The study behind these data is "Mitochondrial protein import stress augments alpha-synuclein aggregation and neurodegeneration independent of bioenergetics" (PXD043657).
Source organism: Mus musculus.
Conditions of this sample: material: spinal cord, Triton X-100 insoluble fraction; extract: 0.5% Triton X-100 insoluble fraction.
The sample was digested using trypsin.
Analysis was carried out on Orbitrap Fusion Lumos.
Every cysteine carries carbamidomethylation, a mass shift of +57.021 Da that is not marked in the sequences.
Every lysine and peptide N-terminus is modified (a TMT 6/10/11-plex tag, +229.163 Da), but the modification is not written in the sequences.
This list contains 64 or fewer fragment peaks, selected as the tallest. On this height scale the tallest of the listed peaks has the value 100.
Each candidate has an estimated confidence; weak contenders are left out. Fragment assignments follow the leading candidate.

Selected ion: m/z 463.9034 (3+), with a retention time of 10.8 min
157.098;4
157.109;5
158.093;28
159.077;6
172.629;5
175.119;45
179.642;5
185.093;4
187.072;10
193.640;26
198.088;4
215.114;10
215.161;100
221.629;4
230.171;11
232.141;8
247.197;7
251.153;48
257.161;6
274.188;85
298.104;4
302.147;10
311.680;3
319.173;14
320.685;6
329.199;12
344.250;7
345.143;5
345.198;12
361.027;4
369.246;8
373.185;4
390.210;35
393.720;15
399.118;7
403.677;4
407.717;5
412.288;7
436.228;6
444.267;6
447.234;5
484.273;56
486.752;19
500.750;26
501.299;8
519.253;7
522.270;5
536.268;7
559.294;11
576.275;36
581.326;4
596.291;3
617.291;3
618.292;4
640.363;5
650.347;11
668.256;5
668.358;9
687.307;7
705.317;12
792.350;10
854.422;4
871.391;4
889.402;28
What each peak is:
| m/z | ion |
|---|---|
| 157.10 | internal-PS-CO |
| 157.11 | y1-H2O |
| 158.09 | y1-NH3 |
| 159.08 | internal-AS |
| 175.12 | y1 |
| 185.09 | internal-PS |
| 187.07 | internal-EG |
| 193.64 | b1 2+ |
| 215.11 | y2-NH3 |
| 230.17 | cleaved tag |
| 232.14 | y2 |
| 251.15 | b2 2+ |
| 302.15 | y3-NH3 |
| 319.17 | y3 |
| 345.14 | internal-GEAS |
| 373.19 | y4-NH3 |
| 390.21 | y4 |
| 407.72 | b5 2+ |
| 436.23 | b6 2+ |
| 484.27 | b2-NH3 |
| 500.75 | b7 2+ |
| 501.30 | b2 |
| 519.25 | y5 |
| 536.27 | b8 2+ |
| 576.28 | y6 |
| 581.33 | b3-NH3 |
| 668.36 | b4-NH3 |
| 687.31 | y7-H2O |
| 705.32 | y7 |
| 792.35 | y8 |
| 854.42 | b6-NH3 |
| 871.39 | y9-H2O |
| 889.40 | y9 |
Candidate peptides:
#1 RDPSEGEASGR	0.99
Mods: only the fixed ones; Error: +2.6 ppm; Intensity explained: 57%; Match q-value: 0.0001; Protein: Serine/threonine-protein kinase MARK1 (Mark1, Q8VHJ5); Protein positions: 663-673; Organism: Mus musculus; Observed mass: 1388.688 Da; Residues whose order the peaks leave open: none